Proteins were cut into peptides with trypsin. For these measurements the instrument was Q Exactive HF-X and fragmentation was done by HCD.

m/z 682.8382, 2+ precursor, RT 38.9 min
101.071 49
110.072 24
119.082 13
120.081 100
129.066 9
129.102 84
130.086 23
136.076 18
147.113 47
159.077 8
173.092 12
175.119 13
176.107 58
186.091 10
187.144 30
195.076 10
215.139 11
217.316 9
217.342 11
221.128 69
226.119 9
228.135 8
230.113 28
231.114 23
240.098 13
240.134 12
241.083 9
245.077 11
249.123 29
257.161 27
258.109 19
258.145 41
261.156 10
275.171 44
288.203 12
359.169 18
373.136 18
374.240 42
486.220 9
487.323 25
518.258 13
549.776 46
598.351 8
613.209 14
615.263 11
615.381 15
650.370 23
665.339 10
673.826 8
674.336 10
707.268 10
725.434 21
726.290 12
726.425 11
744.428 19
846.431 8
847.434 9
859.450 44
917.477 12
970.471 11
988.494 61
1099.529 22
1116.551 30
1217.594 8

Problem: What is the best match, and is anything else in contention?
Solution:
#1 FTQEDEQLVQK (almost certain)

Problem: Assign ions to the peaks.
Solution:
147.113 → y1
275.171 → y2
374.240 → y3
487.323 → y4
615.381 → y5
744.428 → y6
859.450 → y7
988.494 → y8
1116.551 → y9
1217.594 → y10
249.123 → b2
129.102 → y1-H2O
130.086 → y1-NH3
257.161 → y2-H2O
258.145 → y2-NH3
598.351 → y5-NH3
1099.529 → y9-NH3
549.776 → y9-H2O^2+
231.114 → b2-H2O
359.169 → b3-H2O
221.128 → a2
673.826 → precursor-H2O^2+
228.135 → internal-VQ
230.113 → internal-TQ
240.098 → internal-QE-H2O
245.077 → internal-ED
258.109 → internal-QE
373.136 → internal-QED
486.220 → internal-DEQL
101.071 → Q immonium
120.081 → F immonium